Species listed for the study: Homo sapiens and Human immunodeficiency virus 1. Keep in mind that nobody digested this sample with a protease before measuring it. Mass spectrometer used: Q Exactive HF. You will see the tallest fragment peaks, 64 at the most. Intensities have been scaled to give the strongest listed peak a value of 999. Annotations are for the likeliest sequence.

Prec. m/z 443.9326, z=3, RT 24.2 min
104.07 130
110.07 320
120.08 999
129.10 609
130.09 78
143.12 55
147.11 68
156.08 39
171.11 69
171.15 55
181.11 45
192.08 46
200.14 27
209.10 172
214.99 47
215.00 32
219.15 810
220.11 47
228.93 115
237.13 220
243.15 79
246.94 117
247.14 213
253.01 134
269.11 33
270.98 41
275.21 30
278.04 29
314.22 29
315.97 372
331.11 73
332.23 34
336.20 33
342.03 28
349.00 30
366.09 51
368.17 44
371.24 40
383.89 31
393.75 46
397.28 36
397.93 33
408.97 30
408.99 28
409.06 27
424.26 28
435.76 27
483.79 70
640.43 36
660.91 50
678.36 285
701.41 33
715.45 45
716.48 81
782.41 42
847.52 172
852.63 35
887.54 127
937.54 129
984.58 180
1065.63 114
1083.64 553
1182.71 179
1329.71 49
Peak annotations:
immonium H: 110.07
immonium F: 120.08
y(1)-H2O: 129.10
y(1)-NH3: 130.09
y(1): 147.11
a(2): 219.15
internal VH: 237.13
b(2): 247.14
internal HM: 269.11
y(2): 275.21
y(3)-H2O: 314.22
y(3): 332.23
internal VVH: 336.20
internal VHM: 368.17
y(7) 2+: 424.26
y(6): 716.48
y(7): 847.52
y(8): 984.58
y(9): 1083.64
y(10): 1182.71
Possible sequences:
* FVVHMKQKGKK | almost certain, 99%
Mods: none
Formula: C61H104N18O13S
Precursor error: +0.7 ppm
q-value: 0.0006
Protein: Protein S100-A10 (S100A10, P60903)
Species: Homo sapiens
Residues the ladder does not order: K6-K8